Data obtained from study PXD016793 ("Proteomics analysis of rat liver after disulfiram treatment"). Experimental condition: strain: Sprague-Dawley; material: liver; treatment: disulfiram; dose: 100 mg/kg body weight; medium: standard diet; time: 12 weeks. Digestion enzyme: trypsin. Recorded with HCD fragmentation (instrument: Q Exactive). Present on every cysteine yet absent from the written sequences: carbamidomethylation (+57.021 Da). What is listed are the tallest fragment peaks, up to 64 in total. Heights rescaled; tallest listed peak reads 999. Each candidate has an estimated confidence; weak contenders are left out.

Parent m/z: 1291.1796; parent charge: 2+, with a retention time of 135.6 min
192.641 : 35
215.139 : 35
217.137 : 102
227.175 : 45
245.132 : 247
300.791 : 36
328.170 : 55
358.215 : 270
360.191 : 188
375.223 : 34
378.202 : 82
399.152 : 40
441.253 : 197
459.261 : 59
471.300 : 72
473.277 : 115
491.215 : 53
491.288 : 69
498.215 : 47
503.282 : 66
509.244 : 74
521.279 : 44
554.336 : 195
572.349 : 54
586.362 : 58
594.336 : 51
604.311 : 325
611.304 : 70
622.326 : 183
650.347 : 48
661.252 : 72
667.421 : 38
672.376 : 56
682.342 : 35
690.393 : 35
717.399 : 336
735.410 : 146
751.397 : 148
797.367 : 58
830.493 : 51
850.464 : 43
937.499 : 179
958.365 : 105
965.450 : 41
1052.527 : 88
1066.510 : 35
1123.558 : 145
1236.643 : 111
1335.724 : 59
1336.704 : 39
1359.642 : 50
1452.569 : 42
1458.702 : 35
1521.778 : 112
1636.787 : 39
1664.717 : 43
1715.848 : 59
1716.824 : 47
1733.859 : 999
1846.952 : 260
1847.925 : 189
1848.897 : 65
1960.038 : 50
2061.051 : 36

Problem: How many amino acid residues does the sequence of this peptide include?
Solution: Peptide length = 23 residues.

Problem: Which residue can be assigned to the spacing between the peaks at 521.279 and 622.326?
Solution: Spacing 101.047 -> threonine (T), residue mass 101.048.

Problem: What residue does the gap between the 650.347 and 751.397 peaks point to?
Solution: Difference 101.050, in line with threonine (T) (residue mass 101.048).

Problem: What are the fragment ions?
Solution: 375.223 -> y3 +VEK, 503.282 -> y4 +Q, 650.347 -> y5 +F, 751.397 -> y6 +T, 850.464 -> y7 +V, 937.499 -> y8 +S, 1052.527 -> y9 +D, 1123.558 -> y10 +A, 1236.643 -> y11 +I, 1335.724 -> y12 +V, 1521.778 -> y14 +GE, 1733.859 -> y16 +PD, 1846.952 -> y17 +L, 1960.038 -> y18 +I, 245.132 -> b2 +ML, 358.215 -> b3 +I, 521.279 -> b4 +Y, 622.326 -> b5 +T, 735.410 -> b6 +I, 1715.848 -> y16-H2O, 1716.824 -> y16-NH3, 604.311 -> b5-H2O, 717.399 -> b6-H2O, 217.137 -> a2, 594.336 -> a5, 215.139 -> internal TI, 227.175 -> internal LI, 360.191 -> internal IYT-H2O, 378.202 -> internal IYT, 399.152 -> internal PDGE, 491.288 -> internal LIYT, 611.304 -> internal PDGEVI

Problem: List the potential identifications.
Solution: MLIYTILPDGEVIADSVTFQVEK
Probability: 99%
Competing matches: none in contention

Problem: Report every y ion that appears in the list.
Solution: y3, y4, y5, y6, y7, y8, y9, y10, y11, y12, y14, y16, y17 and y18.